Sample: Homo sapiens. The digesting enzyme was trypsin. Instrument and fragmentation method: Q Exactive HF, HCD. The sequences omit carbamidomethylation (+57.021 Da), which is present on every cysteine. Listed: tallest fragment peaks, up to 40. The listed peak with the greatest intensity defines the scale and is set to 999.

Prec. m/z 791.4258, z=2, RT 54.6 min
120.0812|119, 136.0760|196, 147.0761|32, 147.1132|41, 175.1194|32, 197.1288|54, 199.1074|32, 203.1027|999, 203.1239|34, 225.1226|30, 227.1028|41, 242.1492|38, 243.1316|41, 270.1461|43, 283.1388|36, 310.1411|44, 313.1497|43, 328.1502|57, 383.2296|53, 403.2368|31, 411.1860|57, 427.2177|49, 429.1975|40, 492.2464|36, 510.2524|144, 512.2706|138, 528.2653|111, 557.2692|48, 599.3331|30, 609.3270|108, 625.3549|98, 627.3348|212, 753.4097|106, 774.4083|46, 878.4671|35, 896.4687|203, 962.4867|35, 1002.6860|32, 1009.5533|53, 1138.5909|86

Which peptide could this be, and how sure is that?
1. TPETVVPTALELQPS (confidence 0.99)

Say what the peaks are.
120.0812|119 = ?, 136.0760|196 = ?, 147.0761|32 = ?, 147.1132|41 = ?, 175.1194|32 = ?, 197.1288|54 = internal-VP, 199.1074|32 = b2, 203.1027|999 = y2, 203.1239|34 = ?, 225.1226|30 = internal-LE-H2O, 227.1028|41 = internal-PE, 242.1492|38 = internal-LQ, 243.1316|41 = internal-LE, 270.1461|43 = internal-PTA, 283.1388|36 = ?, 310.1411|44 = b3-H2O, 313.1497|43 = y3-H2O, 328.1502|57 = b3, 383.2296|53 = internal-PTAL, 403.2368|31 = ?, 411.1860|57 = b4-H2O, 427.2177|49 = y4-NH3, 429.1975|40 = b4, 492.2464|36 = ?, 510.2524|144 = b5-H2O, 512.2706|138 = internal-PTALE, 528.2653|111 = b5, 557.2692|48 = ?, 599.3331|30 = ?, 609.3270|108 = b6-H2O, 625.3549|98 = internal-PTALEL, 627.3348|212 = b6, 753.4097|106 = ?, 774.4083|46 = ?, 878.4671|35 = b9-H2O, 896.4687|203 = b9, 962.4867|35 = ?, 1002.6860|32 = ?, 1009.5533|53 = b10, 1138.5909|86 = b11